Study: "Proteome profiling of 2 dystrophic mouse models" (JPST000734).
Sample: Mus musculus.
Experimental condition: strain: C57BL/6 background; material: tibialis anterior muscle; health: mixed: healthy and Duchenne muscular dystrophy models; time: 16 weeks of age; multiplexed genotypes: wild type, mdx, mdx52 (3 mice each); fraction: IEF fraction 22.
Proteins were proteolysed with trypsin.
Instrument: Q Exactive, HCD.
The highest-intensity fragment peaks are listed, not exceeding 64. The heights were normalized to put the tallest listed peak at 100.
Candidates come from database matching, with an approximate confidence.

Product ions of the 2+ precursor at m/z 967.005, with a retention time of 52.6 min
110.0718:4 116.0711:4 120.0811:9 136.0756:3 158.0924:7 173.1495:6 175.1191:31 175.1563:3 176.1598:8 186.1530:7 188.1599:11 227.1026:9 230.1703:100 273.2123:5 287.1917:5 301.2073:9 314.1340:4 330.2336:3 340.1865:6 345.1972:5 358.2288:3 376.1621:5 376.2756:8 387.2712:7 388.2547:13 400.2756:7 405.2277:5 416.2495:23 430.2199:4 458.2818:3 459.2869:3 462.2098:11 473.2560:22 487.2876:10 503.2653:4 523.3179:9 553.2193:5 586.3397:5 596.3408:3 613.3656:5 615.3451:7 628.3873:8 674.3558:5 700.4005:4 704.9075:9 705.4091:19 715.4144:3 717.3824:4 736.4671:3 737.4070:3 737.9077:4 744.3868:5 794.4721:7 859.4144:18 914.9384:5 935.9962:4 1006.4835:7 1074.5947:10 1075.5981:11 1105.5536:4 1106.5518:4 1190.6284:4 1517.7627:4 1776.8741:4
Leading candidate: [+229.1629]-WAQEDFVQSPELVR
P(correct): 99%
Could also be: none
Calculated monoisotopic mass: 1931.9944 Da
Bonds covered: 11 of 13
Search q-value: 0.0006
Organism: Mus musculus
Observed mass: 1931.995 Da
Order taken from the database: P10-E11, L12-V13
Annotation: 175.1191 y1; 387.2712 y3; 613.3656 y5; 700.4005 y6; 1074.5947 y9; 1517.7627 y13; 416.2495 b1; 487.2876 b2; 615.3451 b3; 744.3868 b4; 859.4144 b5; 1006.4835 b6; 1105.5536 b7; 158.0924 y1-NH3; 596.3408 y5-NH3; 388.2547 a1; 459.2869 a2; 314.1340 internal SPE; 340.1865 internal PEL; 120.0811 immonium F; 230.1703 cleaved tag; 1075.5981 y9+i; 1106.5518 b7+i